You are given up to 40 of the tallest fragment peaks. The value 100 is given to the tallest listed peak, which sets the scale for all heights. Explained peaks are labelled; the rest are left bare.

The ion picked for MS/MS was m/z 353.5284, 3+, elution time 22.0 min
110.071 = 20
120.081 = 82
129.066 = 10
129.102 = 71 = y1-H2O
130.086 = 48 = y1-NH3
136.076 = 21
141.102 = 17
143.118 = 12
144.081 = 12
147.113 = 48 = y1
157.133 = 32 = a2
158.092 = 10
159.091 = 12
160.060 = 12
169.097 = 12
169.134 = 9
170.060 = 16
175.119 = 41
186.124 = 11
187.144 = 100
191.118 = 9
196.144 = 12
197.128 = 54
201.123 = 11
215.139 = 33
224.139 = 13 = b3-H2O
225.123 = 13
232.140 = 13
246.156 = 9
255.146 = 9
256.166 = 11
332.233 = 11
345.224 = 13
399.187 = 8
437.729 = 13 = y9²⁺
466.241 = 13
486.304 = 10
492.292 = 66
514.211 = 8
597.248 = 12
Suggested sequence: ALGNM(+15.99)ALGAPK
How sure: about even
Measured neutral mass: 1057.563 Da

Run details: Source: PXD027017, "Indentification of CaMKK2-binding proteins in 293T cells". The sample under study is from Homo sapiens. Sample details: strain: HEK293T; material: cells; genotype: overexpression of Flag-CaMKK2; treatment: pull-down with bait Flag-CaMKK2; extract: anti-Flag immunoprecipitate. Proteins were digested with trypsin. How were the spectra acquired? On Q Exactive, using HCD.